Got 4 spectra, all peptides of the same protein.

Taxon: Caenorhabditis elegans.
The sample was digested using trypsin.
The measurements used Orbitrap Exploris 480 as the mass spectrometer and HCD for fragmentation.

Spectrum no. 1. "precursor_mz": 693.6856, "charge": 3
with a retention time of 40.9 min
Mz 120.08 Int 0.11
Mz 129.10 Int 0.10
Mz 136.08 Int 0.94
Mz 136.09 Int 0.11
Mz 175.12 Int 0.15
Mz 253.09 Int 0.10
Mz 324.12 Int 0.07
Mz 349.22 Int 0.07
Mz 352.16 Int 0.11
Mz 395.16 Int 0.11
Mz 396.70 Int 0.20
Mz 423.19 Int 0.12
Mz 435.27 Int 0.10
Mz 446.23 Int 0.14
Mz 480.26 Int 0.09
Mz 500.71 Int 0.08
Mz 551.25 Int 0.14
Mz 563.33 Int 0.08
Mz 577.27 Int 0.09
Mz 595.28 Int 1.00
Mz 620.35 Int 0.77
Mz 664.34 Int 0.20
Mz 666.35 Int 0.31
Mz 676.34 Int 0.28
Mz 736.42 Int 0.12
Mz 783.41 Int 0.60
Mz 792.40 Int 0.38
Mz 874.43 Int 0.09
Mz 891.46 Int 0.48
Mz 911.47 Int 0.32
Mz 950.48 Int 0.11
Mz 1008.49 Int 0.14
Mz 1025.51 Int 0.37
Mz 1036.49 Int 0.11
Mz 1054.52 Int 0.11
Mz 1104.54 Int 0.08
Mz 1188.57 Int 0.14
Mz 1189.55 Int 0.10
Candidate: SPTHQIQVYNQYGQFLR (secure)
Explained peaks: 120.08 -> imm F, 136.08 -> imm Y, 175.12 -> y1, 396.70 -> b7++, 423.19 -> b4, 435.27 -> y3, 446.23 -> b8++, 480.26 -> internal-THQI, 551.25 -> b5, 563.33 -> y4, 620.35 -> y5, 664.34 -> b6, 783.41 -> y6, 792.40 -> b7, 874.43 -> b8-NH3, 891.46 -> b8, 911.47 -> y7, 1008.49 -> y8-NH3, 1025.51 -> y8, 1054.52 -> b9, 1188.57 -> y9

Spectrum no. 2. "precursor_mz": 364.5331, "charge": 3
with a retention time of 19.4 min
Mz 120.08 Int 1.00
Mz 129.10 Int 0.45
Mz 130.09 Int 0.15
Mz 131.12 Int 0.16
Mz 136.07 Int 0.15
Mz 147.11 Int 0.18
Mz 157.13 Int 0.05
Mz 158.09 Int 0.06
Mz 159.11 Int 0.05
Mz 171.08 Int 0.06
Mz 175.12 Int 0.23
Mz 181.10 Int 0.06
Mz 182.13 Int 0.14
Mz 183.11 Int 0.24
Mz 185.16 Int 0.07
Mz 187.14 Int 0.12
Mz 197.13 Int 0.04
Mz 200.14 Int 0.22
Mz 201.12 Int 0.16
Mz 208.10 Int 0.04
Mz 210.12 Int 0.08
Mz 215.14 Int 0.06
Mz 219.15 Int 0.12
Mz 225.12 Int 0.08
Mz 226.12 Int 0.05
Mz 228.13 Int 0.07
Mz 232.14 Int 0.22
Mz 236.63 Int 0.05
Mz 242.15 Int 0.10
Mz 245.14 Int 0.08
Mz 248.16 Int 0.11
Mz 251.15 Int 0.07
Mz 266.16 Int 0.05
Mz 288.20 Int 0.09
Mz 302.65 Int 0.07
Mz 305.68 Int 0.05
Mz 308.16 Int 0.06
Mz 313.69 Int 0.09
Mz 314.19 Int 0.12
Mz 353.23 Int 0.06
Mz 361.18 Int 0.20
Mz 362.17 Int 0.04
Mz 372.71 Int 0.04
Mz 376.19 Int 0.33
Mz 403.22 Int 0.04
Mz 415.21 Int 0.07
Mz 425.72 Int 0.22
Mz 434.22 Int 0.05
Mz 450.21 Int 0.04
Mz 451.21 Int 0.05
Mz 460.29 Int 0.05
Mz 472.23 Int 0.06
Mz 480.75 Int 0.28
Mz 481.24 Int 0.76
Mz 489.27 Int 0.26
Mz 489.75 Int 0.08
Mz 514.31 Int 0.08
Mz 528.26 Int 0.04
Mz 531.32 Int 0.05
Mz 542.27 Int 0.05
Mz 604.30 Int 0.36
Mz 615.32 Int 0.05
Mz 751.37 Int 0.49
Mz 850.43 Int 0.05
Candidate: IQVFDKEGR (secure)
Explained peaks: 120.08 -> imm F, 158.09 -> y1-NH3, 175.12 -> y1, 181.10 -> y3++, 200.14 -> internal-QV-CO, 225.12 -> b2-NH3, 228.13 -> internal-QV, 232.14 -> y2, 236.63 -> y4-NH3++, 242.15 -> b2, 245.14 -> y4++, 302.65 -> y5++, 361.18 -> y3, 376.19 -> y6++, 425.72 -> y7++, 480.75 -> y8-H2O++, 481.24 -> y8-NH3++, 489.27 -> y4, 489.75 -> y8++, 604.30 -> y5, 751.37 -> y6, 850.43 -> y7

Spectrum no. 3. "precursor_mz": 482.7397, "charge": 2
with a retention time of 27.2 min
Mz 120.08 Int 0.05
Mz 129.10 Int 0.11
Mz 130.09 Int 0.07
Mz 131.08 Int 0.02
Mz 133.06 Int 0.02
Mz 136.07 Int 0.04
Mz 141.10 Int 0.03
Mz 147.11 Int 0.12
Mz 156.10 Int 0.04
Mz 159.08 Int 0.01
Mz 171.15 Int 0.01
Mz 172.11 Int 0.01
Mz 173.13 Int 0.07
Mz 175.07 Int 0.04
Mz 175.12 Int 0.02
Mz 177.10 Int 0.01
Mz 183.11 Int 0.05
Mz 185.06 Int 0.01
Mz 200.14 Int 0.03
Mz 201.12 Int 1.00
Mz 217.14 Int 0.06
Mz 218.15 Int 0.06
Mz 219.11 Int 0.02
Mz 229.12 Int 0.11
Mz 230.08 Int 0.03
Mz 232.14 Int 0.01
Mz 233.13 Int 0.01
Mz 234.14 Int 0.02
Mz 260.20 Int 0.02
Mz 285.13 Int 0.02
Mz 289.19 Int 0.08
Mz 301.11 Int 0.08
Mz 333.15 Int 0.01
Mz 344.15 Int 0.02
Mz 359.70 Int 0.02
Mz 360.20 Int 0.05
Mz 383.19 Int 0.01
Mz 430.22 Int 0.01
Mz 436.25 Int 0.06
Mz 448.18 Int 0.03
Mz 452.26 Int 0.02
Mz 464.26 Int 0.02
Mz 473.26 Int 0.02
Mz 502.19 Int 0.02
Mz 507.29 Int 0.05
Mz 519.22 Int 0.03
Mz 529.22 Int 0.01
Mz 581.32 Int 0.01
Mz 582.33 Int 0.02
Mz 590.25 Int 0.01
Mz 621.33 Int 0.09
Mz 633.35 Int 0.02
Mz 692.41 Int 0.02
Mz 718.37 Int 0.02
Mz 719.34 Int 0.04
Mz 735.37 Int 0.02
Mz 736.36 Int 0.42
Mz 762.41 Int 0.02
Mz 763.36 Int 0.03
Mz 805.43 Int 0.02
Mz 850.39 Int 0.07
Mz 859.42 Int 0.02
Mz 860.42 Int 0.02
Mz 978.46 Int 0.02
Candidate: DIDNAFAAK (secure)
Explained peaks: 120.08 -> imm F, 129.10 -> y1-H2O, 130.09 -> y1-NH3, 147.11 -> y1, 200.14 -> y2-H2O, 201.12 -> a2, 218.15 -> y2, 219.11 -> internal-AF, 229.12 -> b2, 230.08 -> internal-DN, 289.19 -> y3, 301.11 -> internal-DNA, 333.15 -> internal-NAF, 344.15 -> b3, 436.25 -> y4, 448.18 -> internal-DNAF, 507.29 -> y5, 529.22 -> b5, 621.33 -> y6, 719.34 -> y7-NH3, 736.36 -> y7

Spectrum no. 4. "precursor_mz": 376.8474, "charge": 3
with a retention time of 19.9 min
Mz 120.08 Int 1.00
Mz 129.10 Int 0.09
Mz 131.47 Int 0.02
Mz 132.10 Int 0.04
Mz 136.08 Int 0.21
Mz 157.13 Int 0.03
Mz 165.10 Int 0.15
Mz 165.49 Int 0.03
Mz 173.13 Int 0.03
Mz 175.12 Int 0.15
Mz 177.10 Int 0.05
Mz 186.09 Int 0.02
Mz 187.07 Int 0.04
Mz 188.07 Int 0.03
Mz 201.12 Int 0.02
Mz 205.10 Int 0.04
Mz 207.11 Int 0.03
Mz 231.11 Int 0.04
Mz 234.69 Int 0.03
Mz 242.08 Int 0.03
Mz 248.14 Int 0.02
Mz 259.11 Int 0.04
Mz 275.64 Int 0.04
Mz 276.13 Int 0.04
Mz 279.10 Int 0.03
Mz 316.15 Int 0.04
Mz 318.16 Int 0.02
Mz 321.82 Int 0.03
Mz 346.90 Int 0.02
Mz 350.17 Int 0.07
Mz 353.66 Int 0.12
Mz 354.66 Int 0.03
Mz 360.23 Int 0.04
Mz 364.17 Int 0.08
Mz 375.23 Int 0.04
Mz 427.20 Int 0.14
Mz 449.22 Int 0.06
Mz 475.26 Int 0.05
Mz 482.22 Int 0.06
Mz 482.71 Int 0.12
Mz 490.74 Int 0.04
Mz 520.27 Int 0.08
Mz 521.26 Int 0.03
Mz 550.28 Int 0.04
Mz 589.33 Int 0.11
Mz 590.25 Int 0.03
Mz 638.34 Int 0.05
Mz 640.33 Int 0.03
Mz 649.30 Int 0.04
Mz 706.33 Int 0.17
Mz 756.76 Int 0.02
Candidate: FQFGEC(+57.02)GKR (secure)
Explained peaks: 120.08 -> imm F, 175.12 -> y1, 177.10 -> internal-FG-CO, 187.07 -> internal-GE, 205.10 -> internal-FG, 248.14 -> a2, 259.11 -> b2-NH3, 276.13 -> b2, 316.15 -> y5-H2O++, 353.66 -> y6++, 360.23 -> y3, 427.20 -> y7++, 482.22 -> y8-H2O++, 482.71 -> y8-NH3++, 520.27 -> y4, 649.30 -> y5, 706.33 -> y6

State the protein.
B-box type zinc finger protein ncl-1 (ncl-1, P34611).

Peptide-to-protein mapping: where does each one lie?
DIDNAFAAK (332-340), IQVFDKEGR (610-618), FQFGECGKR (621-629), SPTHQIQVYNQYGQFLR (654-670).

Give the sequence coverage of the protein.
They cover 5% of the protein, 44 of its 851 residues.